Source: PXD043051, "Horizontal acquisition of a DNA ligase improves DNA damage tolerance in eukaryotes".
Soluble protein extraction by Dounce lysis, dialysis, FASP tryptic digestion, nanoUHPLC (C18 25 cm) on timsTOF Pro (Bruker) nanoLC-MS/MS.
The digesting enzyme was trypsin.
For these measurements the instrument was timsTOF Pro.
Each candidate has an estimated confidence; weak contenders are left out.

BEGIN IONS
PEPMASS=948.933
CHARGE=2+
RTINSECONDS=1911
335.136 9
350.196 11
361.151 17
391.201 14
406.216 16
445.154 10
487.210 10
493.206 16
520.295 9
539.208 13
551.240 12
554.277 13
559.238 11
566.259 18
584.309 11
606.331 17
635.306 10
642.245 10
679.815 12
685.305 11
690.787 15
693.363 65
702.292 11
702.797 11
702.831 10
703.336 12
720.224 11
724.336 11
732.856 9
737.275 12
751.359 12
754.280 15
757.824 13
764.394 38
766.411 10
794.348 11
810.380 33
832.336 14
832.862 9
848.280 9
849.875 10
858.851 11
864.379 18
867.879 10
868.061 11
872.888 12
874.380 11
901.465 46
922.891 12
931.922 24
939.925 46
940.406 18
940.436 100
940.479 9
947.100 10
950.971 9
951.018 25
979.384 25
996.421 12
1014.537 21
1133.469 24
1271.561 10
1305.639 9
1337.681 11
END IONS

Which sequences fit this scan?
YNTNTC[Carbamidomethyl]ELHASSIGMAK, probability 0.99

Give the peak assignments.
- 361.151: b3-H2O
- 406.216: y4
- 493.206: b4
- 606.331: y6
- 693.363: y7
- 702.831: y13++
- 703.336: y13++ M+1
- 754.280: b6
- 764.394: y8
- 810.380: y15++
- 901.465: y9
- 939.925: p-H2O++
- 940.406: p-NH3++
- 979.384: b8-NH3
- 996.421: b8
- 1014.537: y10
- 1133.469: b9

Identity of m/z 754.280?
At m/z 754.280 the ion is b6, which denotes the first 6 residues (YNTNTC), charge 1+.

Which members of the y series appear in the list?
y4, y6, y7, y8, y9, y10, y13 and y15.